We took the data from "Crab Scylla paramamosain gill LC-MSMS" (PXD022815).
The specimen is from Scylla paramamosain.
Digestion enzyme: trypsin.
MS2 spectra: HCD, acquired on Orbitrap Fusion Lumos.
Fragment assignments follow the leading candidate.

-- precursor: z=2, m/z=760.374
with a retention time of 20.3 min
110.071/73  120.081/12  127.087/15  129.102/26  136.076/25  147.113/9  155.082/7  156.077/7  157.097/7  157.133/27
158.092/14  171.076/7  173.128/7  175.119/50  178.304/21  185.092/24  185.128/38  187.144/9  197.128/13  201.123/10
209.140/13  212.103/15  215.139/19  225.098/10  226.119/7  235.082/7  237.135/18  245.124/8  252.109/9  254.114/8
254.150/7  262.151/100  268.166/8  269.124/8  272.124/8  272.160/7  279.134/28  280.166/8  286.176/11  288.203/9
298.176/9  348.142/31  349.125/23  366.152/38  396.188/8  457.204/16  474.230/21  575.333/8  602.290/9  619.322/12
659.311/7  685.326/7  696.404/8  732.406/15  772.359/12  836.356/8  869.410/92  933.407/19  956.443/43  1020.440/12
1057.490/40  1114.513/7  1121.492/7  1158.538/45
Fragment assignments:
  175.119 y1
  262.151 y2
  474.230 y4
  602.290 y5
  836.356 y7
  933.407 y8
  1020.440 y9
  1121.492 y10
  185.128 b2
  158.092 y1-NH3
  245.124 y2-NH3
  457.204 y4-NH3
  685.326 y6-CH4SO
  772.359 y7-CH4SO
  869.410 y8-CH4SO
  956.443 y9-CH4SO
  1057.490 y10-CH4SO
  1158.538 y11-CH4SO
  659.311 y12-H2O(2+)
  157.133 a2
  254.114 internal-SPS-H2O
  268.166 internal-AIT-H2O
  272.124 internal-SPS
  286.176 internal-AIT
Likeliest peptide: LAITTSPSM(ox)QPDSR
Confidence: 0.98
Mods: oxidation on M9; Elemental formula: C62H106N18O24S; Monoisotopic mass: 1518.7348 Da; Explained intensity: 51%; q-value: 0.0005; Protein match: Carboxylic ester hydrolase (O3P69_002067, A0AAW0V6S4); Position in protein: 526-539; Species: Scylla paramamosain; Neutral mass: 1518.733 Da